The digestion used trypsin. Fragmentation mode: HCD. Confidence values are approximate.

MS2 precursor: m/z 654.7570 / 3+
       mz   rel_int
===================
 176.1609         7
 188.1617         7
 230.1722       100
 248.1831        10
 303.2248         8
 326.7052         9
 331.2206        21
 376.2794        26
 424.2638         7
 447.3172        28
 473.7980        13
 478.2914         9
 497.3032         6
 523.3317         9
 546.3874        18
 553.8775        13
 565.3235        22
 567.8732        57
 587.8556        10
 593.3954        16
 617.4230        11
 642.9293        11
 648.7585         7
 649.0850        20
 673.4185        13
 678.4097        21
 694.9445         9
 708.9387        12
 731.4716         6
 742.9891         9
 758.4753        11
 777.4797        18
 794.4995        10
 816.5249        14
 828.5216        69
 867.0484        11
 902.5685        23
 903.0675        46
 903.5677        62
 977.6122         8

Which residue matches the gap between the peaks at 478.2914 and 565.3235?
Delta = 87.0321; match: serine (S) (residue mass 87.0320).

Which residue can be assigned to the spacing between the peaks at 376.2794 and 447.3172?
It works out to 71.0378, which fits alanine (A) (residue mass 71.0371).

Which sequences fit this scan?
(tmt)-TFSIVK(tmt)PNAVAK(tmt) - 99%

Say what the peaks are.
whole tag at 230.1722, a1 at 303.2248, b1 at 331.2206, y1 at 376.2794, y2 at 447.3172, b2 at 478.2914, y3 at 546.3874, b3 at 565.3235, b6++ at 567.8732, y7++ at 593.3954, y4 at 617.4230, y8++ at 642.9293, parent-H2O+++ at 648.7585, parent-NH3+++ at 649.0850, b8++ at 673.4185, b4 at 678.4097, b9++ at 708.9387, y5 at 731.4716, y10++ at 742.9891, b10++ at 758.4753, b5 at 777.4797, y11++ at 816.5249, y6 at 828.5216

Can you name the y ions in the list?
y1, y2, y3, y4, y5, y6, y7, y8, y10 and y11.

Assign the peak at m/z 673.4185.
The annotation at m/z 673.4185 is b8++, which stands for the first 8 residues (TFSIVKPN), charge 2+.